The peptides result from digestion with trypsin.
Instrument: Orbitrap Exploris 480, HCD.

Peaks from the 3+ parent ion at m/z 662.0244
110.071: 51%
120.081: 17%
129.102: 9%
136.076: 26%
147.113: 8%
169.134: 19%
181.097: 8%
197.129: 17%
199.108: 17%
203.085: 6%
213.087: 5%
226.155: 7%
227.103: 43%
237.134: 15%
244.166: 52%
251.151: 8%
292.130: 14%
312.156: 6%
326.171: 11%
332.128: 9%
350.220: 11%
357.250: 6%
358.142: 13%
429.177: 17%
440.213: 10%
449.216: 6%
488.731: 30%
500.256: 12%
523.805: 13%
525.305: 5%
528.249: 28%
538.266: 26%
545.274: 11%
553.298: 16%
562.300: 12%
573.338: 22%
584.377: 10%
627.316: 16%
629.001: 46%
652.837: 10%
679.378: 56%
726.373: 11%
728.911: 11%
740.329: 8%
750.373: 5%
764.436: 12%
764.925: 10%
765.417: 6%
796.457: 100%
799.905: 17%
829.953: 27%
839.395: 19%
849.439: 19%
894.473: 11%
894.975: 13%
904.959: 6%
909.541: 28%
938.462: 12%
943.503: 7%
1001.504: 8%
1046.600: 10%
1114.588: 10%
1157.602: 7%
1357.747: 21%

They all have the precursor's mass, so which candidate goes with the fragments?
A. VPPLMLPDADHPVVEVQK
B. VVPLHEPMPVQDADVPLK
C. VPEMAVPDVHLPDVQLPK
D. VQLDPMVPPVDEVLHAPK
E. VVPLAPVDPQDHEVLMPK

VPEMAVPDVHLPDVQLPK, option C. b and y ions that find a matching peak: 3 for A, 2 for B, 22 for C, 4 for D and 2 for E.

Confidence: confident, 99%
Annotation:
y1 147.113
y2 244.166
y3 357.250
y5 584.377
y7 796.457
y8 909.541
y9 1046.600
y9++ 523.805
y10++ 573.338
y12 1357.747
y12++ 679.378
y13++ 728.911
y14++ 764.436
y15++ 829.953
y16++ 894.473
y17+++ 629.001
b2 197.129
b3 326.171
b5 528.249
b6 627.316
b8 839.395
b9 938.462
b10++ 538.266
y1-H2O 129.102
y2-H2O 226.155
a2 169.134
a5 500.256
internal PE-CO 199.108
internal MA 203.085
internal PD 213.087
internal PE 227.103
internal VH 237.134
internal HL 251.151
internal VPD 312.156
internal EMA 332.128
internal VHL 350.220
internal PEM 358.142
internal PEMA 429.177
internal PDVQ 440.213
internal PDVH 449.216
internal PDVQL 553.298
internal PDVHL 562.300
immonium H 110.071
y16++ isotope 894.975